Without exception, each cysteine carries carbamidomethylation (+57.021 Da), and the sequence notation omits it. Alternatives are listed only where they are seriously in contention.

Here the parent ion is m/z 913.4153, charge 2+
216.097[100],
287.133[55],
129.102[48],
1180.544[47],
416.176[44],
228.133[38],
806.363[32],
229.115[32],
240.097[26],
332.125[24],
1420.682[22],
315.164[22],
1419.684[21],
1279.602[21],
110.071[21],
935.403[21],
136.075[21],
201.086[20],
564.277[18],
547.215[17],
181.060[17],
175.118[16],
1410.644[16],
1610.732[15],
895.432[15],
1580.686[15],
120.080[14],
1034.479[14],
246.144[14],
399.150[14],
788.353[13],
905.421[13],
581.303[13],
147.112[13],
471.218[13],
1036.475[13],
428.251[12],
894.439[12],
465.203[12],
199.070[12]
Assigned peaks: y2+ +QV at 246.144; y10+ at 1180.544; y11+ +V at 1279.602; y12+ +M at 1410.644; y14+ +AE at 1610.732; b2+ +SQ at 216.097; b3+ +A at 287.133; b4+ +E at 416.176; b5+ +M at 547.215; b14+ at 1580.686; y2-H2O+ at 228.133; y2-NH3+ at 229.115; b2-NH3+ at 199.070; b4-NH3+ at 399.150; internal AE at 201.086; internal AEM at 332.125; imm Y at 136.075
Sequence: SQAEMVGDNYDKIEQV
Posterior probability: 0.90
Formula: C76H120N20O30S; Theoretical neutral mass: 1824.8200 Da; Bonds covered: 6 of 15; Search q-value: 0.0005; Neutral mass: 1824.816 Da; Order taken from the database: S1-Q2, G7-E14, Q15-V16

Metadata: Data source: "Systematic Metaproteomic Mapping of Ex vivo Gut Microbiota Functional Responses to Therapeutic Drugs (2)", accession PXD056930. Experimental condition: organism: human gut metagenome; material: feces (ex vivo cultured gut microbiota). The digesting enzyme was trypsin. Run on Orbitrap Exploris 480, fragmented with HCD.